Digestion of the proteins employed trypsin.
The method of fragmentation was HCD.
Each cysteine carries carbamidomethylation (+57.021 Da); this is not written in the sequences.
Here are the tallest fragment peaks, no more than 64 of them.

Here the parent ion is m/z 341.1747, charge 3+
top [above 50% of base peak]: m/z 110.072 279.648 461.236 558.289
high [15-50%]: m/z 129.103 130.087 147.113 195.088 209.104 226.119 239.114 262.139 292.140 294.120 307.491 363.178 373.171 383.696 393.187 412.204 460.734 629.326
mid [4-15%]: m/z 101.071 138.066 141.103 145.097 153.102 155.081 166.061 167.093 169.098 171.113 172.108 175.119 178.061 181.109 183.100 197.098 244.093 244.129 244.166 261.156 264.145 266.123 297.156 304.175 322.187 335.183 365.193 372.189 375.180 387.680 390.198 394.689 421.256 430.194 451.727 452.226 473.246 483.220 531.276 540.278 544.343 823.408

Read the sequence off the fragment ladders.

The neutral mass is 1020.502 Da for the 3+ precursor at m/z 341.1747.

Starting from water plus a proton (19.018), the y series reads from the C-terminus:
y1 147.113: +128.095 = K
y2 262.139: +115.026 = D
y3 390.198: +128.059 = Q
y4 461.236: +71.038 = A
y5 558.289: +97.053 = P
y6 629.326: +71.037 = A
y8 823.408: +194.082 = a gap that may be G + H (this step gives no order)
Whole peptide (MH+) minus the last y ion: 198.10 = a gap that may be P + T (this step gives no order)

These singly charged ions give only part of the sequence: [198.10][194.082]APAQDK.

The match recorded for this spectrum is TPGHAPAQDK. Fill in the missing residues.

TP weighs 198.100, for the gap of 198.10.
GH weighs 194.080, for the gap of 194.082.
Its calculated mass is 1020.499 Da, and the precursor gives 1020.502.

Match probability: 0.99
Ion assignments: Q immonium = 101.071, H immonium = 110.072, y1-H2O = 129.103, y1-NH3 = 130.087, internal AP-CO = 141.103, y1 = 147.113, internal PG = 155.081, internal GH-CO = 167.093, internal AP = 169.098, a2 = 171.113, internal HA-CO = 181.109, internal GH = 195.088, b4^2 = 197.098, internal HA = 209.104, internal QD = 244.093, y2-H2O = 244.129, y2 = 262.139, internal GHA = 266.123, y5^2 = 279.648, internal PGH = 292.140, internal PAQ = 297.156, y9^3 = 307.491, internal PGHA = 363.178, a4 = 365.193, y3-H2O = 372.189, y3-NH3 = 373.171, b4-H2O = 375.180, y7^2 = 383.696, y3 = 390.198, b4 = 393.187, y8^2 = 412.204, y9-H2O^2 = 451.727, y9-H2O^2 13C = 452.226, y9^2 = 460.734, y4 = 461.236, y5-H2O = 540.278, y5 = 558.289, y6 = 629.326, y8 = 823.408